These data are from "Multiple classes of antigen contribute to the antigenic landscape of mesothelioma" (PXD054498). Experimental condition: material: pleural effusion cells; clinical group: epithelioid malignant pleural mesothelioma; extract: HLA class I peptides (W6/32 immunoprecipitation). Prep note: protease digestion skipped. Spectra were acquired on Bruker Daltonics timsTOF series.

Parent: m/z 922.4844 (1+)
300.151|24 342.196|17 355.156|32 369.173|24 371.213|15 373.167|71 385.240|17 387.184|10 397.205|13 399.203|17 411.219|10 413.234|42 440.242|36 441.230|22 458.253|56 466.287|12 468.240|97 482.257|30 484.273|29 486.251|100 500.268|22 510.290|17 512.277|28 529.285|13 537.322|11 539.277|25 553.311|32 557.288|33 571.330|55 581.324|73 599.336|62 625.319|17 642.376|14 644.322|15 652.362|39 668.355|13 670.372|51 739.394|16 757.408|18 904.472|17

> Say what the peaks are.
373.17: b(4); 486.25: b(5) +L; 599.34: b(6) +L; 670.37: b(7) +A; 757.41: b(8) +S; 355.16: b(4)-H2O; 468.24: b(5)-H2O; 581.32: b(6)-H2O; 652.36: b(7)-H2O; 739.39: b(8)-H2O; 458.25: a(5); 642.38: a(7); 904.47: precursor-H2O; 300.15: int. ADL; 342.20: int. DLL; 385.24: int. LLAS; 413.23: int. ADLL

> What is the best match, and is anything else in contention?
SVADLLASF
Match confidence: very high, 99%
Also possible: none

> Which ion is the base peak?
The ion observed at m/z 486.251 is b(5). It represents the first 5 residues (SVADL), charge 1+.

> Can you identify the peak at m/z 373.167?
m/z 373.167 = b(4); the first 4 residues (SVAD), charge 1+.